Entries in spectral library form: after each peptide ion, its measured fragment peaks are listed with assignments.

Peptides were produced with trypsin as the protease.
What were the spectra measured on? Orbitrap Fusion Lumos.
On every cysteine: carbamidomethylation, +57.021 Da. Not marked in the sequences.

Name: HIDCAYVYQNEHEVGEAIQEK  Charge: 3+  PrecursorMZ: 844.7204
• 101.071: 7 "imm(Q)"
• 110.071: 85 "imm(H)"
• 129.102: 14 "y1-18"
• 130.086: 11 "y1-17"
• 136.076: 22 "imm(Y)"
• 147.113: 15 "y1"
• 178.134: 15
• 223.155: 100 "a2"
• 240.134: 6
• 251.150: 56 "b2"
• 256.092: 13
• 258.108: 11 "int. QE"
• 258.144: 20 "y2-18"
• 267.108: 7 "int. EH"
• 276.065: 7 "int. DC"
• 276.155: 16 "y2"
• 292.128: 5 "int. YQ"
• 347.101: 27 "int. DCA"
• 348.166: 16 "b3-18"
• 366.176: 15 "b3"
• 386.203: 16 "y3-18"
• 387.187: 27 "y3-17"
• 395.140: 9 "int. CAY"
• 404.213: 16 "y3"
• 510.163: 16 "int. DCAY"
• 517.298: 10 "y4"
• 526.208: 9 "b4"
• 588.336: 11 "y5"
• 597.242: 21 "b5"
• 609.242: 12
• 623.270: 8
• 732.310: 11 "a6"
• 760.307: 35 "b6"
• 774.399: 26 "y7"
• 801.314: 8
• 831.361: 10
• 859.375: 41 "b7"
• 866.369: 6
• 873.468: 22 "y8"
• 900.379: 11
• 994.440: 11 "a8"
• 1002.510: 17 "y9"
• 1022.436: 14 "b8"
• 1086.443: 7
• 1139.567: 18 "y10"
• 1150.499: 8 "b9"
• 1157.483: 7
• 1348.573: 5
• 1365.600: 5
• 1382.648: 9 "y12"
• 1393.581: 17 "b11"
• 1485.617: 5
• 1493.684: 10 "y13-17"
• 1502.652: 7 "a12"
• 1530.633: 16 "b12"
• 1659.680: 29 "b13"
• 1673.774: 12 "y14"
• 1758.752: 18 "b14"
• 1815.771: 13 "b15"
• 1916.823: 6 "a16"
• 1927.790: 5 "b16-17"
• 1935.911: 6 "y16"
• 1944.809: 34 "b16"
• 2015.847: 30 "b17"
Est. probability: 99%

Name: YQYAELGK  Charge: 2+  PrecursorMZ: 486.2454
• 119.049: 2
• 129.102: 7 "y1-18"
• 130.086: 2 "y1-17"
• 136.075: 100 "imm(Y)"
• 147.044: 8
• 147.113: 7 "y1"
• 164.070: 1
• 181.061: 3
• 181.097: 37
• 186.123: 4 "y2-18"
• 199.107: 2
• 201.087: 5 "int. AE"
• 202.086: 2
• 204.134: 18 "y2"
• 207.112: 3 "int. YA-28"
• 215.139: 1 "int. EL-28"
• 227.102: 15
• 235.107: 9 "int. YA"
• 242.185: 2
• 243.134: 1 "int. EL"
• 247.107: 3
• 258.076: 4
• 260.196: 15
• 264.133: 3 "a2"
• 275.102: 10 "b2-17"
• 292.129: 19 "b2"
• 314.171: 3 "int. AEL"
• 317.217: 23 "y3"
• 318.144: 1
• 346.139: 4 "int. YAE-18"
• 364.149: 19 "int. YAE"
• 371.235: 2
• 373.118: 1
• 389.240: 2
• 421.175: 1
• 428.250: 5 "y4-18"
• 446.260: 10 "y4"
• 449.239: 2
• 450.274: 1
• 455.190: 1 "b3"
• 474.197: 1
• 475.182: 5
• 477.235: 3 "precursor-18^2"
• 492.210: 2 "int. QYAE"
• 517.297: 16 "y5"
• 534.256: 1
• 662.344: 2 "y6-18"
• 679.364: 7
• 680.360: 50 "y6"
• 773.382: 1
• 790.408: 11 "y7-18"
• 791.392: 23 "y7-17"
• 808.420: 7 "y7"
Est. probability: 99%

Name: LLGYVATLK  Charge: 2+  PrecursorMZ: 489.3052
• 101.071: 13
• 120.081: 8
• 129.102: 3 "y1-18"
• 136.076: 6 "imm(Y)"
• 143.118: 43 "int. LG-28"
• 147.113: 5 "y1"
• 171.113: 11 "int. LG"
• 175.119: 18
• 188.139: 1
• 193.097: 3 "int. GY-28"
• 199.180: 76 "a2"
• 212.103: 2
• 213.088: 2
• 221.092: 4 "int. GY"
• 227.175: 17 "b2"
• 230.112: 2
• 233.165: 1
• 240.098: 2
• 241.081: 3
• 249.159: 2
• 258.108: 5
• 260.197: 7 "y2"
• 273.119: 3
• 284.196: 3 "b3"
• 290.145: 13
• 299.171: 3
• 320.160: 9 "int. GYV"
• 334.175: 3 "int. LGY"
• 361.244: 14 "y3"
• 388.150: 3
• 391.197: 6 "int. GYVA"
• 393.172: 2
• 403.233: 16
• 414.270: 3 "y4-18"
• 417.212: 2
• 432.281: 15 "y4"
• 447.223: 3
• 459.257: 2
• 464.250: 3
• 474.238: 11
• 492.245: 7
• 516.285: 3
• 531.351: 12 "y5"
• 542.296: 2
• 550.298: 37
• 559.322: 2
• 577.332: 2
• 587.322: 12
• 605.329: 4
• 661.328: 7
• 679.340: 39
• 694.411: 7 "y6"
• 700.399: 2 "b7-18"
• 702.379: 1
• 733.425: 5 "y7-18"
• 750.397: 8
• 751.433: 100 "y7"
• 771.382: 5
• 772.365: 2
• 789.387: 38
• 790.372: 21
• 807.399: 35
• 864.518: 23 "y8"
• 874.504: 3
Est. probability: 99%